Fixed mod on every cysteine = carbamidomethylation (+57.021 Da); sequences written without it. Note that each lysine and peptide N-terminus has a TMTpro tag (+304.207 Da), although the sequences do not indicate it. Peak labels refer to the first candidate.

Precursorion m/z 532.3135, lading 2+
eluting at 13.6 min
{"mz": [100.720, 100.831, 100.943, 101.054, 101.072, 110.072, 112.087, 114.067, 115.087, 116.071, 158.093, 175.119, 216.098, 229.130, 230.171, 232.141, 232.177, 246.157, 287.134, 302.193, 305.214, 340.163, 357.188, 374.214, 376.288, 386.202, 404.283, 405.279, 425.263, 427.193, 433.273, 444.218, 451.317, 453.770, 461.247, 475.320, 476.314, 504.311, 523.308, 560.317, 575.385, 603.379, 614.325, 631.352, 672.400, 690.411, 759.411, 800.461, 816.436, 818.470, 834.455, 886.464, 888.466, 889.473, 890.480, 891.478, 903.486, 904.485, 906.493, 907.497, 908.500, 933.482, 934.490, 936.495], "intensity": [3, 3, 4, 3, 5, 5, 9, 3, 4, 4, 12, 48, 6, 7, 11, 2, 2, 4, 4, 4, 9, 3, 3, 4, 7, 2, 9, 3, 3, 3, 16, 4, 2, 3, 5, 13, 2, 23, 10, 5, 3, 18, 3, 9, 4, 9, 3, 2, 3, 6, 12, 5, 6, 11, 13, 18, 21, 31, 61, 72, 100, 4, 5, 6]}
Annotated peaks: y1 = 175.12, y2 = 246.16, y3 = 374.21, y4 = 461.25, y5 = 560.32, y6 = 631.35, b1 = 433.27, b2 = 504.31, b3 = 603.38, b4 = 690.41, b5 = 818.47, y1-NH3 = 158.09, y2-NH3 = 229.13, y3-NH3 = 357.19, y4-NH3 = 444.22, y6-NH3 = 614.33, b4-H2O = 672.40, b5-H2O = 800.46, a1 = 405.28, a2 = 476.31, a3 = 575.39, p-H2O++ = 523.31, internal SQA = 287.13, internal AVSQ = 386.20, immonium Q = 101.07, immonium R-NH3 = 112.09, intact tag = 305.21
Peptide: QAVSQAR [99%]
Modifications: only the fixed ones
Molecular formula: C38[13C]7H79N13[15N]2O14
Precursor error: +1.7 ppm
Bonds covered: 6 of 6
Observed mass: 1062.612 Da

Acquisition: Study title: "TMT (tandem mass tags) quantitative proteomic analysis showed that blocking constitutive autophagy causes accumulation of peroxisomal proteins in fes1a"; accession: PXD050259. Sample from Arabidopsis thaliana. Proteins were digested with trypsin. Mass spectrometer Q Exactive HF, fragmentation HCD.